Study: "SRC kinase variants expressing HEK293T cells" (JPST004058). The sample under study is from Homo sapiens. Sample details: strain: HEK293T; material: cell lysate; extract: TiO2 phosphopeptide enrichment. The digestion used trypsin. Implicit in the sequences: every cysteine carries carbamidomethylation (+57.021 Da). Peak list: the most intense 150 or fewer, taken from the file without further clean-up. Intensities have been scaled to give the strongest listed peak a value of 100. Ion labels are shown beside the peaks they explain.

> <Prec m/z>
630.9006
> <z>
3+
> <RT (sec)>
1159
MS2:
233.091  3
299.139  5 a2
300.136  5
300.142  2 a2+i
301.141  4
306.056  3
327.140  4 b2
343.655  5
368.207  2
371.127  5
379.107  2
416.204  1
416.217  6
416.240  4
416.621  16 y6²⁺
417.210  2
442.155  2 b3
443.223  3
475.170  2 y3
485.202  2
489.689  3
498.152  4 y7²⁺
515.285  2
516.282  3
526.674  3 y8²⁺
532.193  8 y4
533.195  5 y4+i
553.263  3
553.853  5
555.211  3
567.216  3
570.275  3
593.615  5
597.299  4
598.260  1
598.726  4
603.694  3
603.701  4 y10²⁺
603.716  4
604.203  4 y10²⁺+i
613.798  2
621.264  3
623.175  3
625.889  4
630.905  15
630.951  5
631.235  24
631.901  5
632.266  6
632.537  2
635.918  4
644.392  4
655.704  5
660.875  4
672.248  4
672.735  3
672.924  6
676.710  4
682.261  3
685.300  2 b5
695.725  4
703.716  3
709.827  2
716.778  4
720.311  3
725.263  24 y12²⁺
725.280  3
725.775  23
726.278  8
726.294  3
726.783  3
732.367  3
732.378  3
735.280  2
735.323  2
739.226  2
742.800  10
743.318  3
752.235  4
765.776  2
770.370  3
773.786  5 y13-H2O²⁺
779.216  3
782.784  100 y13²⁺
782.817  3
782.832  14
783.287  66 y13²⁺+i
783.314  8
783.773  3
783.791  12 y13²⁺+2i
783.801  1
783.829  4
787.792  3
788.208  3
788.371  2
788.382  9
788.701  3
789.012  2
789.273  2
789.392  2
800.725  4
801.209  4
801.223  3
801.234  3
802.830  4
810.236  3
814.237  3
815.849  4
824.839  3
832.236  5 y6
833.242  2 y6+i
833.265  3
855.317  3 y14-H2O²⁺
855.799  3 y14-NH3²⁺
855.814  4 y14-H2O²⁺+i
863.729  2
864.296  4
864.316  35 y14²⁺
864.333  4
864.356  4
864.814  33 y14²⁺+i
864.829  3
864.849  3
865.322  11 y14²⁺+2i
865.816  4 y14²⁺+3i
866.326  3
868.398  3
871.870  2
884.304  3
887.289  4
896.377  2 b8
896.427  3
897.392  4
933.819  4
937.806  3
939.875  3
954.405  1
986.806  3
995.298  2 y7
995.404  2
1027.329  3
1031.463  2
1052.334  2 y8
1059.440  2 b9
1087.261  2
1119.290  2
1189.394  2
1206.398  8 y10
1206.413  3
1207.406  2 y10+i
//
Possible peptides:
  YYDSRPGGYGY(ph)GY(ph)GR (95%)
Modified residues: phosphorylation on Y11 and phosphorylation on Y13 | Formula: C79H105N21O30P2 | Monoisotopic mass: 1889.6811 Da | Matched intensity: 46% | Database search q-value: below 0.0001 | Protein: RNA-binding protein 3 (RBM3, P98179) | Protein positions: 117-131 | Species: Homo sapiens | Measured neutral mass: 1889.680 Da